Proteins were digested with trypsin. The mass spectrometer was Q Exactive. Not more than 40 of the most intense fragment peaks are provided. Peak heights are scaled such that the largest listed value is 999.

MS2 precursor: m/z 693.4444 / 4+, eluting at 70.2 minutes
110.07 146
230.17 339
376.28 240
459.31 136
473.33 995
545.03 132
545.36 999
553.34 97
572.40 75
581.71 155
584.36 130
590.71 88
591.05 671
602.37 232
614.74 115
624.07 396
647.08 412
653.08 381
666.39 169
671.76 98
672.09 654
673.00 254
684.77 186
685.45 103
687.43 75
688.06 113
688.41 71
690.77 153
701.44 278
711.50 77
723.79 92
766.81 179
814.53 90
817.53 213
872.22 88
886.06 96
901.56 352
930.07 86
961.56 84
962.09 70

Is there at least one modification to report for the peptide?
Yes. On the peptide: a TMT 6/10/11-plex tag on the N-terminus, a TMT 6/10/11-plex tag on K4, a TMT 6/10/11-plex tag on K5 and a TMT 6/10/11-plex tag on K17.

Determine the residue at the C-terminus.
That is lysine (K).

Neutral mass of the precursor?
The neutral mass is 2769.748 Da, from (m/z − 1.00728) × 4.

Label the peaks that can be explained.
376.28 [y1] | 473.33 [y2] | 602.37 [y3] | 701.44 [y4] | 814.53 [y5] | 901.56 [y6] | 711.50 [b7^2] | 817.53 [b9^2] | 545.36 [b9^3] | 886.06 [b10^2] | 591.05 [b10^3] | 624.07 [b11^3] | 653.08 [b12^3] | 690.77 [b13^3] | 723.79 [b14^3] | 766.81 [b15^3] | 584.36 [y3-H2O] | 110.07 [imm H] | 230.17 [whole tag]

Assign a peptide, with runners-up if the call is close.
[+229.1629]-IGPK[+229.1629]K[+229.1629]PLPDHVSIVEPK[+229.1629], 90%

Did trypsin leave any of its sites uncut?
1 left uncut: after K4.

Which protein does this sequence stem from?
Small ribosomal subunit protein uS3 (Rps3, P62908), residues 198 to 214.